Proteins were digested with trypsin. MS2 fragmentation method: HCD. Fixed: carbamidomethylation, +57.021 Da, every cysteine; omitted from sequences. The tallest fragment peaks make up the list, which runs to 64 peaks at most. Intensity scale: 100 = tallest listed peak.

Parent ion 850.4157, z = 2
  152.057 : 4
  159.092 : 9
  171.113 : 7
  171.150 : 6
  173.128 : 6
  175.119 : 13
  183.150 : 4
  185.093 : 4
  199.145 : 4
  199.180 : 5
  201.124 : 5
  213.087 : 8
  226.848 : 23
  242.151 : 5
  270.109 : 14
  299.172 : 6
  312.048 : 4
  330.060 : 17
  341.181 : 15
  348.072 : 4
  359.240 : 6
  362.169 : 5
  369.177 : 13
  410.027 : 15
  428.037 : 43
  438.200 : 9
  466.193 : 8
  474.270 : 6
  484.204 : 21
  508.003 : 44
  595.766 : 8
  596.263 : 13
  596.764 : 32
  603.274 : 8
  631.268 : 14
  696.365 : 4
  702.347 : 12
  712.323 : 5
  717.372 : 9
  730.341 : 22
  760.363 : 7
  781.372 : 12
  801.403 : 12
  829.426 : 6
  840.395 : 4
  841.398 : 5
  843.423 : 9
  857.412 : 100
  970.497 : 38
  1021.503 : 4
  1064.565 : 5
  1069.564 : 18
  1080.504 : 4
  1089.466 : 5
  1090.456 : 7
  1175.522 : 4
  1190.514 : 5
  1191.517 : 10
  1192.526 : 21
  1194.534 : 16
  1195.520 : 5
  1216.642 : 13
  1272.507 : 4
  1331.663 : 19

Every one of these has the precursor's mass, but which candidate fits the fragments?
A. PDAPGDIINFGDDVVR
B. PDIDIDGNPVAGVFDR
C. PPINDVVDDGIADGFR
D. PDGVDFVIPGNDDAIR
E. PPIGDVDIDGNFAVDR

Candidate D.

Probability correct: 0.99
Assignments:
| m/z | ion |
|---|---|
| 175.119 | y1 |
| 185.093 | a2 |
| 213.087 | b2 |
| 270.109 | b3 |
| 341.181 | a4 |
| 359.240 | y3 |
| 362.169 | int(VDF) |
| 369.177 | b4 |
| 466.193 | b5-H2O |
| 474.270 | y4 |
| 484.204 | b5 |
| 603.274 | a6 |
| 631.268 | b6 |
| 702.347 | a7 |
| 712.323 | b7-H2O |
| 730.341 | b7 |
| 760.363 | y7 |
| 840.395 | y8-NH3 |
| 843.423 | b8 |
| 857.412 | y8 |
| 970.497 | y9 |
| 1069.564 | y10 |
| 1216.642 | y11 |
| 1331.663 | y12 |